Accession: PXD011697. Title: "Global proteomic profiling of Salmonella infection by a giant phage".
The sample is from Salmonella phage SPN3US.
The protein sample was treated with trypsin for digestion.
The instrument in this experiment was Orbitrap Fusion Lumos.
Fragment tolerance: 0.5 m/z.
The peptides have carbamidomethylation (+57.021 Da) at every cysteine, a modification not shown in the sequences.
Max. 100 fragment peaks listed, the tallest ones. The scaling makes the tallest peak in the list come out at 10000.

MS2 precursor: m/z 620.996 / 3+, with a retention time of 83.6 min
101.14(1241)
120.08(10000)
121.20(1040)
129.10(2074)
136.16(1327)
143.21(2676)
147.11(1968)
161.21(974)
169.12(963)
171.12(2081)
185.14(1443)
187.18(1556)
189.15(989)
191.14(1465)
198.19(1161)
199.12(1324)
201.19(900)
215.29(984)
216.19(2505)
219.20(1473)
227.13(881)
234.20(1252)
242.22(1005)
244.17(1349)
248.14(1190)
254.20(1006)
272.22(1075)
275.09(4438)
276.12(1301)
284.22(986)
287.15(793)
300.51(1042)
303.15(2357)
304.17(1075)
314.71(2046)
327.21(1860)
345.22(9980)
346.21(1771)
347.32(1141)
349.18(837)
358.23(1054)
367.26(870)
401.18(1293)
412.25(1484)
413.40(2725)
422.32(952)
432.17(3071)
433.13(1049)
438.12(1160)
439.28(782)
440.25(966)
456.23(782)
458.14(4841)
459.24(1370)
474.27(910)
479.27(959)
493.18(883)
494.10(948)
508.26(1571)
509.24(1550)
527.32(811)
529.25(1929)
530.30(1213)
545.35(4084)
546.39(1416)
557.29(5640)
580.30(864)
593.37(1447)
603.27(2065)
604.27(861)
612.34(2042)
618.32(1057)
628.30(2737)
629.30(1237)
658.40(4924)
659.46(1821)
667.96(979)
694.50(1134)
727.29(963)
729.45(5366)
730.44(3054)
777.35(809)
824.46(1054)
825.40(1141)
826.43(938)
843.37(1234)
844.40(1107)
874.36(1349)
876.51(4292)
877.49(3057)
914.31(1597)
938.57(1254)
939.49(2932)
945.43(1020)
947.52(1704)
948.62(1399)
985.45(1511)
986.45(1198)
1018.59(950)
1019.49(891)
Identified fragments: {"imm(F)": 120.08, "y1-H2O+": 129.10, "y1+": 147.11, "b2-H2O+": 171.12, "b2+": 189.15, "y2+": 248.14, "y3-H2O+": 327.21, "y3+": 345.22, "b4+": 432.17, "b4+ 13C": 433.13, "y4-H2O+": 440.25, "b9++ or y4+": 458.14, "y9++": 474.27, "b10++": 493.18, "y5-H2O+": 527.32, "b5+": 529.25, "y5+": 545.35, "y5+ 13C": 546.39, "b6+": 628.30, "b6+ 13C": 629.30, "y6+": 658.40, "y6+ 13C": 659.46, "y7+": 729.45, "y7+ 13C": 730.44, "b8-H2O+": 825.40, "b8+": 843.37, "y8+": 876.51, "y8+ 13C": 877.49, "y9+": 947.52, "b10+": 985.45, "b10+ 13C": 986.45, "y10+": 1018.59}
Peptide call: TSQDPVSQAAFALSLPTK
Chance of being right: 0.99
Could also be: none found
Formula: C82H133N21O28
Share of listed intensity explained: 47%
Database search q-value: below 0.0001
Stretches of unproven order: T1-S2, Q3-D4, S7-Q8, S14-L15